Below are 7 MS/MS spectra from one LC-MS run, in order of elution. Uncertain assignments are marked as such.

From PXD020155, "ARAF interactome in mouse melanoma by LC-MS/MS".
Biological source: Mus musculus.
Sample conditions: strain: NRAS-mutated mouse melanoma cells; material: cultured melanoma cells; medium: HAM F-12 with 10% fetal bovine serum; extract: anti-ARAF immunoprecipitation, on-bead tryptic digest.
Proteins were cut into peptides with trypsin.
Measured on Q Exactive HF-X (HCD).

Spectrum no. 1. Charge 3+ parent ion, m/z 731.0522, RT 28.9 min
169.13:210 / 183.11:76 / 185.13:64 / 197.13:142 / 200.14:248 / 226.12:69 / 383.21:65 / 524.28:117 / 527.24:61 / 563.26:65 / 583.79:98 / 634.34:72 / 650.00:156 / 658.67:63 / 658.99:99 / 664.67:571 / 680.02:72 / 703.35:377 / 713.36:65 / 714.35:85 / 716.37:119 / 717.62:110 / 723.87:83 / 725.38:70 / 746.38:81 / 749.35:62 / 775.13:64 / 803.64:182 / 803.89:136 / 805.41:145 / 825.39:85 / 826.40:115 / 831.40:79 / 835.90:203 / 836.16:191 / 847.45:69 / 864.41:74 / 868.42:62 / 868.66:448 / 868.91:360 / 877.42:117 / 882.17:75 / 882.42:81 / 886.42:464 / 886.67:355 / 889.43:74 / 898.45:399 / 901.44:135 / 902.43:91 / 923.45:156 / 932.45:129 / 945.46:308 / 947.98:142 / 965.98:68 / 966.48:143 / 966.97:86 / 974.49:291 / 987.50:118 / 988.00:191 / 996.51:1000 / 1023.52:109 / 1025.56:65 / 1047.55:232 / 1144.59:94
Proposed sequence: AKPVWYAGRDPAAAPATGNKK with a sodium ion in place of a proton (+21.982 Da) (unlocalised) (40%)
Assigned peaks:
169.13:210 ? / 183.11:76 b2-NH3 / 185.13:64 ? / 197.13:142 ? / 200.14:248 b2 / 226.12:69 ? / 383.21:65 int. PVW / 524.28:117 ? / 527.24:61 ? / 563.26:65 ? / 583.79:98 b10^2+ / 634.34:72 ? / 650.00:156 ? / 658.67:63 ? / 658.99:99 ? / 664.67:571 y19^3+ / 680.02:72 ? / 703.35:377 b13^2+ / 713.36:65 ? / 714.35:85 ? / 716.37:119 ? / 717.62:110 ? / 723.87:83 y15^2+ / 725.38:70 precursor-NH3^3+ / 746.38:81 ? / 749.35:62 ? / 775.13:64 ? / 803.64:182 ? / 803.89:136 ? / 805.41:145 y16^2+ / 825.39:85 ? / 826.40:115 ? / 831.40:79 ? / 835.90:203 ? / 836.16:191 ? / 847.45:69 ? / 864.41:74 ? / 868.42:62 ? / 868.66:448 ? / 868.91:360 ? / 877.42:117 ? / 882.17:75 ? / 882.42:81 ? / 886.42:464 ? / 886.67:355 ? / 889.43:74 y17-H2O^2+ / 898.45:399 y17^2+ / 901.44:135 ? / 902.43:91 ? / 923.45:156 ? / 932.45:129 ? / 945.46:308 ? / 947.98:142 y18^2+ / 965.98:68 ? / 966.48:143 ? / 966.97:86 ? / 974.49:291 ? / 987.50:118 y19-H2O^2+ / 988.00:191 y19-NH3^2+ / 996.51:1000 y19^2+ / 1023.52:109 ? / 1025.56:65 y11 / 1047.55:232 ? / 1144.59:94 ?

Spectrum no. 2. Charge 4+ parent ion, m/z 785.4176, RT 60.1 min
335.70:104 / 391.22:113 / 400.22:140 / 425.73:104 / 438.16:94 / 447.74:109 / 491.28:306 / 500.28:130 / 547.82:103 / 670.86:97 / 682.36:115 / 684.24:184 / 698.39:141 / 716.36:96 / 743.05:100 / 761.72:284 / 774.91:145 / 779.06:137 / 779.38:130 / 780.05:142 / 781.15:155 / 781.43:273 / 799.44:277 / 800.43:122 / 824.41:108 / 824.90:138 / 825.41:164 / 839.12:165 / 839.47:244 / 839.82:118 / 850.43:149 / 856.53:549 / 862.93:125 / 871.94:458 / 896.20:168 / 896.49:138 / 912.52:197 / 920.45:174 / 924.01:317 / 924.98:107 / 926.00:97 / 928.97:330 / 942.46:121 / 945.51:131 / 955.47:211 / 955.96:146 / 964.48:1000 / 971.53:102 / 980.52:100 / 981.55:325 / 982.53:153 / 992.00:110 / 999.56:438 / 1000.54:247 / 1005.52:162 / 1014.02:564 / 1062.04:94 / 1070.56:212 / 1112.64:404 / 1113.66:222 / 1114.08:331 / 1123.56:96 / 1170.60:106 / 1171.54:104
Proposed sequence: VTNRNITLSLVANPSHLEAVDPVVQGKTK with a calcium ion in place of two protons (+37.947 Da); the site is not settled (40%)
Assigned peaks:
335.70:104 ? / 391.22:113 b7-H2O^2+ / 400.22:140 b7^2+ / 425.73:104 ? / 438.16:94 ? / 447.74:109 ? / 491.28:306 b9-H2O^2+ / 500.28:130 b9^2+ / 547.82:103 b10-H2O^2+ / 670.86:97 ? / 682.36:115 ? / 684.24:184 ? / 698.39:141 b6 / 716.36:96 ? / 743.05:100 y21^3+ / 761.72:284 b21^3+ / 774.91:145 ? / 779.06:137 ? / 779.38:130 ? / 780.05:142 ? / 781.15:155 precursor-NH3^4+ / 781.43:273 b7-H2O / 799.44:277 b7 / 800.43:122 ? / 824.41:108 ? / 824.90:138 ? / 825.41:164 ? / 839.12:165 ? / 839.47:244 ? / 839.82:118 ? / 850.43:149 ? / 856.53:549 y8 / 862.93:125 y16-H2O^2+ / 871.94:458 y16^2+ / 896.20:168 ? / 896.49:138 ? / 912.52:197 b8 / 920.45:174 y17-NH3^2+ / 924.01:317 ? / 924.98:107 ? / 926.00:97 ? / 928.97:330 y17^2+ / 942.46:121 ? / 945.51:131 ? / 955.47:211 y18-H2O^2+ / 955.96:146 y18-NH3^2+ / 964.48:1000 y18^2+ / 971.53:102 b18-H2O^2+ / 980.52:100 b18^2+ / 981.55:325 b9-H2O / 982.53:153 b9-NH3 / 992.00:110 ? / 999.56:438 b9 / 1000.54:247 ? / 1005.52:162 y19-NH3^2+ / 1014.02:564 y19^2+ / 1062.04:94 y20-NH3^2+ / 1070.56:212 y20^2+ / 1112.64:404 b10 / 1113.66:222 ? / 1114.08:331 y21^2+ / 1123.56:96 ? / 1170.60:106 y22^2+ / 1171.54:104 ?

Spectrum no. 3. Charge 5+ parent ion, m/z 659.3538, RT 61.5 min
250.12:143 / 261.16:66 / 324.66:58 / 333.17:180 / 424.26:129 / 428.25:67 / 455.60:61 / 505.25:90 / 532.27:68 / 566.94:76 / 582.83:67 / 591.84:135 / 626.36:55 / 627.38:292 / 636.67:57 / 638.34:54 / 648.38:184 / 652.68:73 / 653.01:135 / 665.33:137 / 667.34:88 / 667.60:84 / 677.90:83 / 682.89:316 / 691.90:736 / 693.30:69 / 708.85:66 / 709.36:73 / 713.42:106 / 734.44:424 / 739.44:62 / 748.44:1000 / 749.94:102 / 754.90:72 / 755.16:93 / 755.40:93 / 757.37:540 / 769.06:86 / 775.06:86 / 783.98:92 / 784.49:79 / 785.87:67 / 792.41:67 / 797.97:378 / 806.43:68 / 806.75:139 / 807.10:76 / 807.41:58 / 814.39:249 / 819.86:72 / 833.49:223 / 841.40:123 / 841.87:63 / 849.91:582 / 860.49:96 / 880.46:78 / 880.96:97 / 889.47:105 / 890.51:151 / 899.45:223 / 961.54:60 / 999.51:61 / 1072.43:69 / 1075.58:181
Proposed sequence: INRVTNRNITLSLVANPSHLEAVDPVVQGK with a calcium ion in place of two protons (+37.947 Da) (unlocalised) (40%)
Assigned peaks:
250.12:143 ? / 261.16:66 ? / 324.66:58 ? / 333.17:180 ? / 424.26:129 int. PVVQ / 428.25:67 ? / 455.60:61 ? / 505.25:90 y14^3+ / 532.27:68 ? / 566.94:76 y16^3+ / 582.83:67 b10-H2O^2+ / 591.84:135 b10^2+ / 626.36:55 b17^3+ / 627.38:292 y6 / 636.67:57 ? / 638.34:54 ? / 648.38:184 b11^2+ / 652.68:73 ? / 653.01:135 ? / 665.33:137 y12^2+ / 667.34:88 ? / 667.60:84 ? / 677.90:83 ? / 682.89:316 b12-H2O^2+ / 691.90:736 b12^2+ / 693.30:69 ? / 708.85:66 y13^2+ / 709.36:73 ? / 713.42:106 ? / 734.44:424 ? / 739.44:62 b13-H2O^2+ / 748.44:1000 b13^2+ / 749.94:102 ? / 754.90:72 ? / 755.16:93 ? / 755.40:93 ? / 757.37:540 y14^2+ / 769.06:86 ? / 775.06:86 ? / 783.98:92 ? / 784.49:79 ? / 785.87:67 ? / 792.41:67 ? / 797.97:378 b14^2+ / 806.43:68 ? / 806.75:139 ? / 807.10:76 ? / 807.41:58 ? / 814.39:249 y15^2+ / 819.86:72 ? / 833.49:223 b15^2+ / 841.40:123 y16-NH3^2+ / 841.87:63 ? / 849.91:582 y16^2+ / 860.49:96 ? / 880.46:78 ? / 880.96:97 ? / 889.47:105 b24^3+ / 890.51:151 b16^2+ / 899.45:223 y17^2+ / 961.54:60 ? / 999.51:61 y19^2+ / 1072.43:69 ? / 1075.58:181 ?

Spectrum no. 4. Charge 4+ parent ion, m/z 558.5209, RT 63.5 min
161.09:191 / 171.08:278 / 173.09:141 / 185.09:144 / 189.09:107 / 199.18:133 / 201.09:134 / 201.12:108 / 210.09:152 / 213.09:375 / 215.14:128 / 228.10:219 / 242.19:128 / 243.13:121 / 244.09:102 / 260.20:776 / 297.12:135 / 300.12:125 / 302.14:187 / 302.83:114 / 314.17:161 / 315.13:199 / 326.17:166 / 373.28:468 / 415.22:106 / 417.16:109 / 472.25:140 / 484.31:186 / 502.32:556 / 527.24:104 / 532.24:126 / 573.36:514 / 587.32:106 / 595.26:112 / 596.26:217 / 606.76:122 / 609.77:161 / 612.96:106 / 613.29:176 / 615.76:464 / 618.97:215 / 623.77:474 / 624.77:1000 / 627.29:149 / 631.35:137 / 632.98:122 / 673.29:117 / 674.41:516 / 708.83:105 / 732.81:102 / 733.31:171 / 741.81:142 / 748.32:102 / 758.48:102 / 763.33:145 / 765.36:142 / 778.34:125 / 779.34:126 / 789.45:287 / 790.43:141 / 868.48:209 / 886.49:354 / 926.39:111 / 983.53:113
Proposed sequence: GSTSPDLLMHQGPPDTAEIIK + an aluminium ion in place of three protons (+23.958 Da) (site open) (90%)
Assigned peaks:
161.09:191 int. ST-CO / 171.08:278 int. ST-H2O / 173.09:141 int. TA / 185.09:144 int. SP / 189.09:107 int. ST / 199.18:133 ? / 201.09:134 int. AE / 201.12:108 ? / 210.09:152 ? / 213.09:375 int. PD / 215.14:128 int. EI-CO / 228.10:219 b3-H2O / 242.19:128 y2-H2O / 243.13:121 int. EI / 244.09:102 ? / 260.20:776 y2 / 297.12:135 ? / 300.12:125 ? / 302.14:187 int. TAE / 302.83:114 ? / 314.17:161 int. AEI / 315.13:199 b4-H2O / 326.17:166 ? / 373.28:468 y3 / 415.22:106 int. TAEI / 417.16:109 int. DTAE / 472.25:140 ? / 484.31:186 y4-H2O / 502.32:556 y4 / 527.24:104 ? / 532.24:126 b10^2+ / 573.36:514 y5 / 587.32:106 ? / 595.26:112 ? / 596.26:217 b11^2+ / 606.76:122 ? / 609.77:161 ? / 612.96:106 ? / 613.29:176 ? / 615.76:464 b12-H2O^2+ / 618.97:215 ? / 623.77:474 ? / 624.77:1000 b12^2+ / 627.29:149 ? / 631.35:137 ? / 632.98:122 ? / 673.29:117 b13^2+ / 674.41:516 y6 / 708.83:105 ? / 732.81:102 ? / 733.31:171 ? / 741.81:142 ? / 748.32:102 ? / 758.48:102 ? / 763.33:145 ? / 765.36:142 ? / 778.34:125 ? / 779.34:126 b15^2+ / 789.45:287 y7 / 790.43:141 ? / 868.48:209 y8-H2O / 886.49:354 y8 / 926.39:111 b9 / 983.53:113 y9

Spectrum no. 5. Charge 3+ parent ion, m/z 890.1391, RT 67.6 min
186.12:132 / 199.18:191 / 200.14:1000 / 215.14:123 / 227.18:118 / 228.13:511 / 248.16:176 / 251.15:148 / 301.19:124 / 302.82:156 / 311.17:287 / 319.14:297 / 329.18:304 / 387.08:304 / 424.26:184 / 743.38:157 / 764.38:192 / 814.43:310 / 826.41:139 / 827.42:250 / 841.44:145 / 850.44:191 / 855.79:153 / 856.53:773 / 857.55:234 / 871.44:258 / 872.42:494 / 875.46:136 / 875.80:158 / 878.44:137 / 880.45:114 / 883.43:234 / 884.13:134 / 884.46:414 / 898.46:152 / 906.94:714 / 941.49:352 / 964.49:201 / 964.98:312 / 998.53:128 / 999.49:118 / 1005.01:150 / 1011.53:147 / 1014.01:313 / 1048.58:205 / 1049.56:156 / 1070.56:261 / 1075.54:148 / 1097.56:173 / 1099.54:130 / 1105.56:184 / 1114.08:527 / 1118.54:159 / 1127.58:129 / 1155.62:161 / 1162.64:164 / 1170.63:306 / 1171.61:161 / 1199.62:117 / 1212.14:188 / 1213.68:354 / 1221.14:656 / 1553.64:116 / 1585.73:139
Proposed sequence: NITLSLVANPSHLEAVDPVVQGKTK with a calcium ion in place of two protons (+37.947 Da); the site is not settled (40%)
Assigned peaks:
186.12:132 int. GK / 199.18:191 ? / 200.14:1000 a2 / 215.14:123 int. IT / 227.18:118 ? / 228.13:511 b2 / 248.16:176 y2 / 251.15:148 int. HL / 301.19:124 a3 / 302.82:156 ? / 311.17:287 b3-H2O / 319.14:297 ? / 329.18:304 b3 / 387.08:304 ? / 424.26:184 b4-H2O / 743.38:157 ? / 764.38:192 b14^2+ / 814.43:310 y23^3+ / 826.41:139 ? / 827.42:250 ? / 841.44:145 ? / 850.44:191 ? / 855.79:153 ? / 856.53:773 y8 / 857.55:234 ? / 871.44:258 ? / 872.42:494 ? / 875.46:136 ? / 875.80:158 ? / 878.44:137 ? / 880.45:114 ? / 883.43:234 ? / 884.13:134 precursor-H2O^3+ / 884.46:414 precursor-NH3^3+ / 898.46:152 ? / 906.94:714 b17^2+ / 941.49:352 ? / 964.49:201 y18^2+ / 964.98:312 y18^2+ isotope / 998.53:128 ? / 999.49:118 ? / 1005.01:150 b19^2+ / 1011.53:147 ? / 1014.01:313 y19^2+ / 1048.58:205 ? / 1049.56:156 ? / 1070.56:261 y20^2+ / 1075.54:148 ? / 1097.56:173 ? / 1099.54:130 ? / 1105.56:184 y21-NH3^2+ / 1114.08:527 y21^2+ / 1118.54:159 ? / 1127.58:129 ? / 1155.62:161 ? / 1162.64:164 ? / 1170.63:306 y22^2+ / 1171.61:161 ? / 1199.62:117 ? / 1212.14:188 y23-H2O^2+ / 1213.68:354 ? / 1221.14:656 y23^2+ / 1553.64:116 ? / 1585.73:139 ?

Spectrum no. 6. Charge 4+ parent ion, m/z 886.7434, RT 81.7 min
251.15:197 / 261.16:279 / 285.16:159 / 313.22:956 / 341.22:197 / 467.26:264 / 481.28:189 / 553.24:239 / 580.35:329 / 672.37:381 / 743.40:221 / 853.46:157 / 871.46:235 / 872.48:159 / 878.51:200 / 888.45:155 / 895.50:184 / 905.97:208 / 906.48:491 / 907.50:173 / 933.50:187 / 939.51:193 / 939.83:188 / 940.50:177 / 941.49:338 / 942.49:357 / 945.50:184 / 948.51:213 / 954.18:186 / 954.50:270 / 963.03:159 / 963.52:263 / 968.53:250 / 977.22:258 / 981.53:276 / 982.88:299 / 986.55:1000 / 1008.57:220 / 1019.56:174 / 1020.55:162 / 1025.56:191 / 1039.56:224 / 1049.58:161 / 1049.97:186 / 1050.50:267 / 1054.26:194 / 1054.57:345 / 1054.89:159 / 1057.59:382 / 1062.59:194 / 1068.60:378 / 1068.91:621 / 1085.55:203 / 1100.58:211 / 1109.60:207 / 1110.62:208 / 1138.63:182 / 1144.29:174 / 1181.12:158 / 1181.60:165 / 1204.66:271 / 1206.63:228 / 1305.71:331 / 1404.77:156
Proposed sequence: IGGIGTVPVGRVETGVLKPGMVVTFAPVNVTTEVK and a sodium ion in place of a proton (+21.982 Da), position not fixed by the fragments (40%)
Assigned peaks:
251.15:197 ? / 261.16:279 ? / 285.16:159 int. GGIG / 313.22:956 a4 / 341.22:197 b4 / 467.26:264 ? / 481.28:189 b6-H2O / 553.24:239 ? / 580.35:329 b7-H2O / 672.37:381 ? / 743.40:221 ? / 853.46:157 ? / 871.46:235 ? / 872.48:159 y8-NH3 / 878.51:200 b18^2+ / 888.45:155 ? / 895.50:184 ? / 905.97:208 ? / 906.48:491 ? / 907.50:173 ? / 933.50:187 ? / 939.51:193 ? / 939.83:188 ? / 940.50:177 ? / 941.49:338 ? / 942.49:357 ? / 945.50:184 ? / 948.51:213 ? / 954.18:186 ? / 954.50:270 ? / 963.03:159 ? / 963.52:263 ? / 968.53:250 ? / 977.22:258 ? / 981.53:276 ? / 982.88:299 y28^3+ / 986.55:1000 y9 / 1008.57:220 ? / 1019.56:174 ? / 1020.55:162 ? / 1025.56:191 ? / 1039.56:224 ? / 1049.58:161 y30^3+ / 1049.97:186 ? / 1050.50:267 ? / 1054.26:194 ? / 1054.57:345 ? / 1054.89:159 ? / 1057.59:382 y10 / 1062.59:194 ? / 1068.60:378 ? / 1068.91:621 ? / 1085.55:203 ? / 1100.58:211 ? / 1109.60:207 ? / 1110.62:208 ? / 1138.63:182 ? / 1144.29:174 y34^3+ / 1181.12:158 ? / 1181.60:165 ? / 1204.66:271 y11 / 1206.63:228 ? / 1305.71:331 y12 / 1404.77:156 y13

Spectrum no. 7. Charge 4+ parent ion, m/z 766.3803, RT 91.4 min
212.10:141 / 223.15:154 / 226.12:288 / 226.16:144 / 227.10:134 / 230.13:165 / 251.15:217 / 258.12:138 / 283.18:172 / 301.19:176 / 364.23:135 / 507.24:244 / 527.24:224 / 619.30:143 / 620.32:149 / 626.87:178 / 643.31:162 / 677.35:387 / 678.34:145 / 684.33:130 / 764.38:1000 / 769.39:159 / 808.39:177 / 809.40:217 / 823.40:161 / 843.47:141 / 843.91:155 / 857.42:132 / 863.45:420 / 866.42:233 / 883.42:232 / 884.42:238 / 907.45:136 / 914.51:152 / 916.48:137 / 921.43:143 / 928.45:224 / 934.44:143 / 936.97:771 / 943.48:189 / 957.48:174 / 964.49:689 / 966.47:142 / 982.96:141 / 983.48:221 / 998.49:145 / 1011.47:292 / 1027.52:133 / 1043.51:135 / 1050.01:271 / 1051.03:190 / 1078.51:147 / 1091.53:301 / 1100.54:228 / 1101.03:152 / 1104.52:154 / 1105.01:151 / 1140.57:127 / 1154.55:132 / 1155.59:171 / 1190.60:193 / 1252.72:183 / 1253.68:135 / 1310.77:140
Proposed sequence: WAQSGLIVSVGPPVESINPETVSGLSTGDK + a calcium ion in place of two protons (+37.947 Da) (site open) (40%)
Assigned peaks:
212.10:141 ? / 223.15:154 ? / 226.12:288 ? / 226.16:144 ? / 227.10:134 ? / 230.13:165 a2 / 251.15:217 ? / 258.12:138 b2 / 283.18:172 ? / 301.19:176 ? / 364.23:135 ? / 507.24:244 y5 / 527.24:224 ? / 619.30:143 ? / 620.32:149 y6 / 626.87:178 ? / 643.31:162 b6 / 677.35:387 y7 / 678.34:145 ? / 684.33:130 ? / 764.38:1000 y8 / 769.39:159 ? / 808.39:177 ? / 809.40:217 ? / 823.40:161 ? / 843.47:141 ? / 843.91:155 ? / 857.42:132 ? / 863.45:420 y9 / 866.42:233 ? / 883.42:232 ? / 884.42:238 ? / 907.45:136 ? / 914.51:152 ? / 916.48:137 ? / 921.43:143 ? / 928.45:224 ? / 934.44:143 y18^2+ / 936.97:771 ? / 943.48:189 ? / 957.48:174 ? / 964.49:689 y10 / 966.47:142 ? / 982.96:141 y19^2+ / 983.48:221 ? / 998.49:145 ? / 1011.47:292 y20^2+ / 1027.52:133 ? / 1043.51:135 ? / 1050.01:271 ? / 1051.03:190 ? / 1078.51:147 ? / 1091.53:301 ? / 1100.54:228 ? / 1101.03:152 ? / 1104.52:154 y22^2+ / 1105.01:151 ? / 1140.57:127 ? / 1154.55:132 ? / 1155.59:171 ? / 1190.60:193 y12 / 1252.72:183 ? / 1253.68:135 ? / 1310.77:140 ?